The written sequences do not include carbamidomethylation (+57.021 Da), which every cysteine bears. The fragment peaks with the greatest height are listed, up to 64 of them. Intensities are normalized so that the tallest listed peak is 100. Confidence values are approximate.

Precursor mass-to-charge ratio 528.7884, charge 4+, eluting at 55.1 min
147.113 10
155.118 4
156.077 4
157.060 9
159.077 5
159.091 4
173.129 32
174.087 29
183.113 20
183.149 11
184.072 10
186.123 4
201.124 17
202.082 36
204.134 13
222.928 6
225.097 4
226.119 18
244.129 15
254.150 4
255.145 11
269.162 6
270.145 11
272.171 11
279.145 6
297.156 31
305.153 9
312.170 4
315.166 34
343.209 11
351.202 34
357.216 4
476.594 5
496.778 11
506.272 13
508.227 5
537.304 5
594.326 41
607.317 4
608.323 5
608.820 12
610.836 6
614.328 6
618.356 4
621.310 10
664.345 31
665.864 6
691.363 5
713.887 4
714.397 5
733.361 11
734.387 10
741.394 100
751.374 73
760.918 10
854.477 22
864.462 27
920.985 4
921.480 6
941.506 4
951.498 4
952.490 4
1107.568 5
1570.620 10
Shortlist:
1. LSAPSHWLLDKLSGTYAPR, probability 99%
Bonds covered: 12 of 18
Explained peaks:
147.113 10 ?
155.118 4 ?
156.077 4 ?
157.060 9 ?
159.077 5 internal SA
159.091 4 imm. W
173.129 32 a_2
174.087 29 ?
183.113 20 b_2-H2O
183.149 11 ?
184.072 10 ?
186.123 4 ?
201.124 17 b_2
202.082 36 ?
204.134 13 ?
222.928 6 ?
225.097 4 internal SH
226.119 18 ?
244.129 15 internal DK
254.150 4 b_3-H2O
255.145 11 y_2-NH3
269.162 6 ?
270.145 11 ?
272.171 11 y_2
279.145 6 ?
297.156 31 b_6++
305.153 9 ?
312.170 4 ?
315.166 34 ?
343.209 11 y_3
351.202 34 b_4-H2O
357.216 4 internal LDK
476.594 5 ?
496.778 11 y_9++
506.272 13 y_4
508.227 5 internal PSHW
537.304 5 ?
594.326 41 ?
607.317 4 y_5
608.323 5 ?
608.820 12 ?
610.836 6 y_11++
614.328 6 b_17+++
618.356 4 ?
621.310 10 ?
664.345 31 y_6
665.864 6 ?
691.363 5 ?
713.887 4 ?
714.397 5 ?
733.361 11 y_7-H2O
734.387 10 ?
741.394 100 ?
751.374 73 y_7
760.918 10 ?
854.477 22 ?
864.462 27 y_8
920.985 4 b_17++
921.480 6 b_17++ isotope
941.506 4 ?
951.498 4 ?
952.490 4 ?
1107.568 5 y_10
1570.620 10 ?

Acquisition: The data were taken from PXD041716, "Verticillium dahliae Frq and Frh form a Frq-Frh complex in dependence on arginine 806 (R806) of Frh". The sample was taken from Verticillium dahliae JR2. Sample details: strain: JR2; material: mycelium; medium: simulated xylem medium (liquid); time: 2 days. Proteins were subjected to digestion with trypsin. The instrument was Q Exactive HF, and the fragmentation method was HCD.